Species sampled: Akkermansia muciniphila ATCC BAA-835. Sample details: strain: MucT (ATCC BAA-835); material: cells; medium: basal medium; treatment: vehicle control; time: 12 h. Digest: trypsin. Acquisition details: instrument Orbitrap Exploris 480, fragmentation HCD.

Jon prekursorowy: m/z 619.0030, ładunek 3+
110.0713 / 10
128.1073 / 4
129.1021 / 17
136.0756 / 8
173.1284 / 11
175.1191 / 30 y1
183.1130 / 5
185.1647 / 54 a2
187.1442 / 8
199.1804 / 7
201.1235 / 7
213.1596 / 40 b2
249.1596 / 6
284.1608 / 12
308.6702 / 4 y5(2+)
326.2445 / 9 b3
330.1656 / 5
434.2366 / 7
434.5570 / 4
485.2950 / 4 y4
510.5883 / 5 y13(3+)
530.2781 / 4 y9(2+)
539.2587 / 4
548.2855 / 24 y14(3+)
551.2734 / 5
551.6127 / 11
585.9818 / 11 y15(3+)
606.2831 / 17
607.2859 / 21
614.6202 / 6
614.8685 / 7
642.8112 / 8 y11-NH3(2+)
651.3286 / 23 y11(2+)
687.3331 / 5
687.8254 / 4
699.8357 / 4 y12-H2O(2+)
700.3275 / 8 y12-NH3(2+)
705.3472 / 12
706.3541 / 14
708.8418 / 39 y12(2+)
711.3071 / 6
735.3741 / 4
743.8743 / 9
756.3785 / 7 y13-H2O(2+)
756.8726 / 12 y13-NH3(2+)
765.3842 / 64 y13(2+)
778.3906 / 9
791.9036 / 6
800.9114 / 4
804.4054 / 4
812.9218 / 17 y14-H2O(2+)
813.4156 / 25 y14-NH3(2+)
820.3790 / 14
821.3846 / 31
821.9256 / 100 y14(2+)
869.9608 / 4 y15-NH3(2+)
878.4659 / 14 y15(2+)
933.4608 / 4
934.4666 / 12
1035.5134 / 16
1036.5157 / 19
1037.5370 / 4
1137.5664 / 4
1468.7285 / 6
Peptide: VIIIDQNTGREMPGRR, 99%
Formula: C77H135N27O24S; Mass error: -1.2 ppm; Intensity explained: 58%; Bonds covered: 9 of 15; Observed mass: 1853.987 Da
Another precursor seems to contribute: VTTLDVGDATSR (2+), giving 201.1235 -> b2, 434.2366 -> y4, 606.2831 -> y6, 820.3790 -> y8, 933.4608 -> y9